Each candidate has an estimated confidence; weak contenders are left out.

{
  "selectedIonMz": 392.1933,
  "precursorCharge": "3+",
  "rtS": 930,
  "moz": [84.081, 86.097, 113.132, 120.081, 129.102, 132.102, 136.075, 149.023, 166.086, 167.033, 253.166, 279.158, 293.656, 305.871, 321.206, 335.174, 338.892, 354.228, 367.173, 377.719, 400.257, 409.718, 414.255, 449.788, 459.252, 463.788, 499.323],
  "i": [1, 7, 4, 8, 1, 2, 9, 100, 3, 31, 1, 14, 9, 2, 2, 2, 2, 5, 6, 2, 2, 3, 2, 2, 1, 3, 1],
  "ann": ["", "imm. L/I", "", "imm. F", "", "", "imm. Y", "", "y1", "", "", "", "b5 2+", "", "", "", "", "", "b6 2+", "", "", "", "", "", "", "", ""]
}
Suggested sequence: RRASDM[Oxidation]LYF
Confidence: 90%
Runners-up: -
Modified residues: oxidation on M6
Chemical formula: C51H79N15O15S
Calculated monoisotopic mass: 1173.5601 Da
Mass error: -1.7 ppm
Intensity explained: 19%
Bond coverage: 3 of 8
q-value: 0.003
Source protein: Huntingtin-interacting protein 1-related protein (HIP1R, O75146)
Position in protein: 265-273
Taxon: Homo sapiens
Measured neutral mass: 1173.558 Da
Order taken from the database: R1-D5, L7-Y8

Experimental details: Sample organism: Homo sapiens. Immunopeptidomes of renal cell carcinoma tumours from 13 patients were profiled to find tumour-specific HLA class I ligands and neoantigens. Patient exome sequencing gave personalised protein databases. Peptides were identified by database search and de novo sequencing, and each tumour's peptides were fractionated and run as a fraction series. Recorded for this sample: material: kidney tumour tissue; clinical group: renal cell carcinoma; extract: HLA class I immunopeptides (W6/32 immunoprecipitation); fraction: 5. Enzyme: none (no digestion step). Acquisition was done on Q Exactive HF.